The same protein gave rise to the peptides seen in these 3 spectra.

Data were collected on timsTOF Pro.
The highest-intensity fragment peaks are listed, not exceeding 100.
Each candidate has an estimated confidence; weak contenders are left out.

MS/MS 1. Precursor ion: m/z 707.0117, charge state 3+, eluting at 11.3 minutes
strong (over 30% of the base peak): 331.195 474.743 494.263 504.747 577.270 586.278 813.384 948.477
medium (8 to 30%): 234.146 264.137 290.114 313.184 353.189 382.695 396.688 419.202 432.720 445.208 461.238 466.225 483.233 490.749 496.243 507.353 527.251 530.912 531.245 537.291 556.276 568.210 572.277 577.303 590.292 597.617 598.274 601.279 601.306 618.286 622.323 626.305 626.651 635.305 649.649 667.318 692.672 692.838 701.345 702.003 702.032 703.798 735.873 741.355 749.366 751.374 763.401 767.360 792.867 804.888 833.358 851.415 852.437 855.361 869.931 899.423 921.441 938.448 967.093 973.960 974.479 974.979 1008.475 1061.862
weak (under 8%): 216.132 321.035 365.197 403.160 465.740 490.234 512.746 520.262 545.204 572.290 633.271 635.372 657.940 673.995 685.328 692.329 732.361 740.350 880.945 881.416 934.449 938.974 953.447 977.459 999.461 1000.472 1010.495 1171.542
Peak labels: {"234.146": "y2 +SK", "331.195": "y3 +P", "494.263": "y4 +Y", "622.323": "y5 +Q", "851.415": "y7 +TQ", "948.477": "y8 +P", "474.743": "y8^2", "556.276": "y9^2 +Y", "869.931": "y15^2", "938.448": "y16^2 +H", "973.960": "y17^2 +A", "649.649": "y17^3", "537.291": "b5", "432.720": "b8^2 +PET", "921.441": "b9 +G", "461.238": "b9^2", "1008.475": "b10 +S", "504.747": "b10^2", "1171.542": "b11 +Y", "586.278": "b11^2", "685.328": "b13^2 +PT", "749.366": "b14^2 +Q", "813.384": "b15^2 +Q", "313.184": "y3-18", "732.361": "y6-18", "465.740": "y8-18^2", "466.225": "y8-17^2", "1000.472": "y18-18^2", "520.262": "b5-17", "496.243": "b10-17^2", "577.270": "b11-18^2", "740.350": "b14-18^2", "804.888": "b15-17^2", "934.449": "b17-18^2", "216.132": "a3", "701.345": "precursor-17^3", "618.286": "internal-PTQQY"}
Ranking: {"TAAHRPETGSYPTQQYPSK": "99%"}

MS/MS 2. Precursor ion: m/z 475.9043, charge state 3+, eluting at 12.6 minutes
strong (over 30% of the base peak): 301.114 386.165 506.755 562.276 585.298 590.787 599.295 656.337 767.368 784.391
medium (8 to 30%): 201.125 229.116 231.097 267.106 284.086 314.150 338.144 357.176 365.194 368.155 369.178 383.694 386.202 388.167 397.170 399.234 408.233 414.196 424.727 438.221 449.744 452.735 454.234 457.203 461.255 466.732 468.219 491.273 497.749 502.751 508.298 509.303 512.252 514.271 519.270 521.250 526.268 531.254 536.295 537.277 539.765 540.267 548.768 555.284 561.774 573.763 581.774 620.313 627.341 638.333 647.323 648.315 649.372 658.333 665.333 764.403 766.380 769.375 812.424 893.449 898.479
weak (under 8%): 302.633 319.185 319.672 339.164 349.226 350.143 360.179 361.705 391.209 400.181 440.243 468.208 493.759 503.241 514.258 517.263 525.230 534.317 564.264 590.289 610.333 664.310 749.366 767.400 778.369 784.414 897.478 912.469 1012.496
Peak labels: {"386.165": "y3 +HET", "457.203": "y4 +A", "585.298": "y5 +K", "656.337": "y6 +A", "784.391": "y7 +Q", "897.478": "y8 +I", "1012.496": "y9 +D", "506.755": "y9^2", "599.295": "y11^2 +GQ", "229.116": "b2 +EV", "414.196": "b4 +GQ", "231.097": "y2-18", "368.155": "y3-18", "766.380": "y7-18", "767.368": "y7-17", "383.694": "y7-18^2", "497.749": "y9-18^2", "561.774": "y10-18^2", "562.276": "y10-17^2", "590.289": "y11-18^2", "590.787": "y11-17^2", "397.170": "b4-17", "512.252": "b10-17^2", "201.125": "a2", "386.202": "a4", "267.106": "internal-HE", "301.114": "internal-GQD", "338.144": "internal-AHE", "357.176": "internal-QDI", "399.234": "internal-QAKA", "400.181": "internal-VGQD", "408.233": "internal-AKAH"}
Ranking: {"EVGQDIQAKAHET": "99%"}

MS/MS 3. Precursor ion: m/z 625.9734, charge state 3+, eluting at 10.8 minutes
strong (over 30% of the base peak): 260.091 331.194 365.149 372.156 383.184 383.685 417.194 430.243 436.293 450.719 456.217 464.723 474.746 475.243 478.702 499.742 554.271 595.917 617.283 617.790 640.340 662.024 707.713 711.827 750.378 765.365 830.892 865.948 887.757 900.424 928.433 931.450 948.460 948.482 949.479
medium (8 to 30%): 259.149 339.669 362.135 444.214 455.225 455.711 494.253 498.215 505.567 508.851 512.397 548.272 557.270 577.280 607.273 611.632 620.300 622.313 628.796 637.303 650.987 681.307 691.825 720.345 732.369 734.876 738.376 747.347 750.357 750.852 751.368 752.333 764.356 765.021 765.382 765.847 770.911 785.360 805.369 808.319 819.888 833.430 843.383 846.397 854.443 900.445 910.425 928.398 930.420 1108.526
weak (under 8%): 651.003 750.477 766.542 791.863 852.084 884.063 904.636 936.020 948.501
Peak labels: {"331.194": "y3 +PSK", "494.253": "y4 +Y", "622.313": "y5 +Q", "750.378": "y6 +Q", "948.482": "y8 +PT", "474.746": "y8^2", "791.863": "y14^2", "339.669": "b6^2", "765.365": "b7 +S", "383.184": "b7^2", "928.433": "b8 +Y", "464.723": "b8^2", "691.825": "b12^2", "732.369": "y6-18", "833.430": "y7-18", "931.450": "y8-17", "747.347": "b7-18", "910.425": "b8-18", "455.711": "b8-18^2", "1108.526": "b10-18", "764.356": "b13-18^2", "620.300": "precursor-17^3", "455.225": "internal-PTQQ", "949.479": "y8 isotope"}
Ranking: {"HRPETGSYPTQQYPSK": "99%"}

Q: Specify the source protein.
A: P24 oleosin (LOC101509783, A0A1S2XJM3, Cicer arietinum).

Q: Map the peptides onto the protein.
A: TAAHRPETGSYPTQQYPSK (11-29), HRPETGSYPTQQYPSK (14-29), EVGQDIQAKAHET (177-189).

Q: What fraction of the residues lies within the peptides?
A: The sequence coverage is 32 of 193 residues, equal to 17%.